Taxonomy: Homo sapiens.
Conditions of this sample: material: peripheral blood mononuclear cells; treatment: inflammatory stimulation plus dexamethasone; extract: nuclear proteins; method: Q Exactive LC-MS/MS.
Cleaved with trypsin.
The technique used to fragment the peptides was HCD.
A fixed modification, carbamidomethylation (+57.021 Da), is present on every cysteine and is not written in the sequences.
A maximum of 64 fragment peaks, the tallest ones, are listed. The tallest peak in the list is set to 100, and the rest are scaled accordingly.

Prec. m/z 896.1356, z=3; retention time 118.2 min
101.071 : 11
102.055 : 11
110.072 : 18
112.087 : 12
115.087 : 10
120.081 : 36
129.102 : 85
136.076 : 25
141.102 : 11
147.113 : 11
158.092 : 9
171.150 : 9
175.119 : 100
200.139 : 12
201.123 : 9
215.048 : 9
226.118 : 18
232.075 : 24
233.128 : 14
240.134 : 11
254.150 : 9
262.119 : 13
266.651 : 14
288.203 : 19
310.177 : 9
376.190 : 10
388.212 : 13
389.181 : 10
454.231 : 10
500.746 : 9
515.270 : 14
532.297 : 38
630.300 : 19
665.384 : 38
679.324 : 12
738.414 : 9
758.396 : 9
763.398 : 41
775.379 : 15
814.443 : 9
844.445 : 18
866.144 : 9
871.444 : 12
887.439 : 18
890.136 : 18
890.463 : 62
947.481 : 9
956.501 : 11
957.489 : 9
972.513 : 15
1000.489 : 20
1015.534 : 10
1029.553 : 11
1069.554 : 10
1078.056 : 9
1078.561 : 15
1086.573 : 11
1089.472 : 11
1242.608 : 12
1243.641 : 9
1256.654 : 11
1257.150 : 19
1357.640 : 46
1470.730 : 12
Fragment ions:
175.119 y1
532.297 y4
266.651 y4 2+
388.212 y6 2+
665.384 y11 2+
972.513 y16 2+
232.075 b2
630.300 b5
871.444 b7
1000.489 b8
500.746 b8 2+
1242.608 b10
1357.640 b11
679.324 b11 2+
1470.730 b12
956.501 b16 2+
1078.056 b18 2+
1256.654 b21 2+
158.092 y1-NH3
515.270 y4-NH3
758.396 y6-NH3
887.439 y7-NH3
1015.534 y8-NH3
1086.573 y9-NH3
947.481 b16-H2O 2+
1069.554 b18-NH3 2+
890.136 prec-H2O 3+
890.463 prec-NH3 3+
200.139 internal AK
101.071 immonium Q
102.055 immonium E
112.087 immonium R-NH3
1078.561 b18 2+ 13C
1257.150 b21 2+ 13C
Shortlist:
- ACLERIQELEDLLAKEKDNSRR (prob. 0.99)
Mods: only the fixed ones; Chemical formula: C111H192N36O39S; Precursor error: -0.7 ppm; Matched intensity: 58%; Bonds covered: 11 of 21; Organism: Homo sapiens